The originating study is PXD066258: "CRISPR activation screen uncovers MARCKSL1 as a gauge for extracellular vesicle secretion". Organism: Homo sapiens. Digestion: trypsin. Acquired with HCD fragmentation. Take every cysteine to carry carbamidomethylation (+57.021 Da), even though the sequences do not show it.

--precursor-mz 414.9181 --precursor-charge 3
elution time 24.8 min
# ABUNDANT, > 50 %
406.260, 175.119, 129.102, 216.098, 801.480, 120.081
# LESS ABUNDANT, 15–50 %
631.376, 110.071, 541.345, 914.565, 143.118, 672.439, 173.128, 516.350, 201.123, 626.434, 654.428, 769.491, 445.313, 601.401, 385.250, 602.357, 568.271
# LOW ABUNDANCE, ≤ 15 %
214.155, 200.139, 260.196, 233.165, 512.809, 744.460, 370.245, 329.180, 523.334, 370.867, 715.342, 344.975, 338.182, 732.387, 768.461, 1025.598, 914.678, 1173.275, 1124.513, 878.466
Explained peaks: y1-H2O 129.10, y8 801.48, y6 631.38, y9 914.57, a2 173.13, y5 516.35, b2 201.12, y4 445.31, y2 260.20, y10-H2O^2+ 512.81, y7 744.46, internal AGKI 370.25, b3 329.18, y10-NH3 1025.60
Peptide call: LSQLGLDAGKIK
ID confidence: 99%
Calculated mass: 1241.7343 Da | Explained intensity: 36% | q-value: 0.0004 | Source protein: TGF-beta-activated kinase 1 and MAP3K7-binding protein 1 (TAB1, Q15750) | Location: 218-229 | Organism: Homo sapiens | Neutral mass: 1241.732 Da | Order not fixed by the main ion series: L1-S2, G9-K10, I11-K12